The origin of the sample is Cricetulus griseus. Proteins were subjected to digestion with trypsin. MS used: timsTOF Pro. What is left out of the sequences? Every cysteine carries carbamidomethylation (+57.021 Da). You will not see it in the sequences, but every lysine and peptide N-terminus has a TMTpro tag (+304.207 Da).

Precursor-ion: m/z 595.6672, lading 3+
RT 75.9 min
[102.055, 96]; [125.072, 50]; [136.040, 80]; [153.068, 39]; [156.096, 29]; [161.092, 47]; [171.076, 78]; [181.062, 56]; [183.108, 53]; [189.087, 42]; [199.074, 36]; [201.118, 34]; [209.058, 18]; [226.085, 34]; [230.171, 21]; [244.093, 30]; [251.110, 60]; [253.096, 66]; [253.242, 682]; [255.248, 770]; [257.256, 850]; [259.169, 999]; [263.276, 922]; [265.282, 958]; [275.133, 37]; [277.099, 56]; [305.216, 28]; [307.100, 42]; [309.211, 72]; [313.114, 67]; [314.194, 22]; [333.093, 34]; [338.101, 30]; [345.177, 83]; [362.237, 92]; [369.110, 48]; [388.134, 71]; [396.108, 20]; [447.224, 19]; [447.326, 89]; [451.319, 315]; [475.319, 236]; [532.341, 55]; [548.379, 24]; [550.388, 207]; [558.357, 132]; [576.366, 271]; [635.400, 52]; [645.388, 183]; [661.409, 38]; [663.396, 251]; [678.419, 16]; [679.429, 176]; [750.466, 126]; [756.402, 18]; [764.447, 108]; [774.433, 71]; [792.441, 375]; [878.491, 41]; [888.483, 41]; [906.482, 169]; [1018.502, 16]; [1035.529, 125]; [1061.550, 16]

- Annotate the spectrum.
  451.319 y1, 550.388 y2, 679.429 y3, 750.466 y4, 362.237 b1, 475.319 b2, 576.366 b3, 663.396 b4, 792.441 b5, 906.482 b6, 1035.529 b7, 558.357 b3-18, 645.388 b4-18, 774.433 b5-18, 1018.502 b7-17, 447.326 a2, 635.400 a4, 764.447 a5, 878.491 a6, 102.055 E immonium, 305.216 whole tag

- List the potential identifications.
  1) GITSENEAEVK [confident, 99%]

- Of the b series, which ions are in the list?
  b1, b2, b3, b4, b5, b6 and b7.

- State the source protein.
  Wolframin (Wfs1, G3GWD5), residues 154 to 164.

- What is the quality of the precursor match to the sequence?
  Calc. m/z 595.6677, error -0.8 ppm.

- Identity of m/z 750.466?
  At m/z 750.466: y4, corresponding to the last 4 residues (AEVK), charge 1+.